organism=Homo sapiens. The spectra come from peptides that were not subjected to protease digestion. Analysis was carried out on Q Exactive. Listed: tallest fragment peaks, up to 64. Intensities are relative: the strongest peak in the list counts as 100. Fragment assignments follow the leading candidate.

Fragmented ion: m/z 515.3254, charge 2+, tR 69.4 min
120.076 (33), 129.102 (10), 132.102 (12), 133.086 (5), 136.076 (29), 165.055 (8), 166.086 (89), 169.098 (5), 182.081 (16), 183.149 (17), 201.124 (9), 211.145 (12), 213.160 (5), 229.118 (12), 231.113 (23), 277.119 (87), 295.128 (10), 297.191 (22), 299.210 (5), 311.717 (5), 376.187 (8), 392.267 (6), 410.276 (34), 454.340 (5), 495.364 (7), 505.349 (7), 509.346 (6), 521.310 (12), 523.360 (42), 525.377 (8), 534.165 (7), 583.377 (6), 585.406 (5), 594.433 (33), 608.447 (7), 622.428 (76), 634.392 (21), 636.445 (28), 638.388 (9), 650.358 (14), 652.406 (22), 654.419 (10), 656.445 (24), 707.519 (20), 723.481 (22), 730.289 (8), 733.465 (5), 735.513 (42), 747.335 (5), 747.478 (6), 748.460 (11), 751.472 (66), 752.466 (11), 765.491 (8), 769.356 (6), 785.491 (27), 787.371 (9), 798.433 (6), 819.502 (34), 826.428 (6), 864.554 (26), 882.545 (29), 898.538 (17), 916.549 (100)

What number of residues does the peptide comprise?
Number of residues: 9.

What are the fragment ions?
166.086: y1 +F, 295.128: y2 +E, 748.460: y6, 819.502: y7 +A, 916.549: y8 +P, 211.145: b2 +LP, 410.276: b4 +AK, 523.360: b5 +I, 636.445: b6 +L, 735.513: b7 +V, 864.554: b8 +E, 277.119: y2-H2O, 376.187: y3-H2O, 898.538: y8-H2O, 392.267: b4-H2O, 505.349: b5-H2O, 183.149: a2, 495.364: a5, 608.447: a6, 707.519: a7, 169.098: int PA, 201.124: int VE-CO, 213.160: int LV, 229.118: int VE, 297.191: int PAK, 454.340: int KILV, 622.428: int PAKILV

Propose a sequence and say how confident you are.
LPAKILVEF, probability 0.99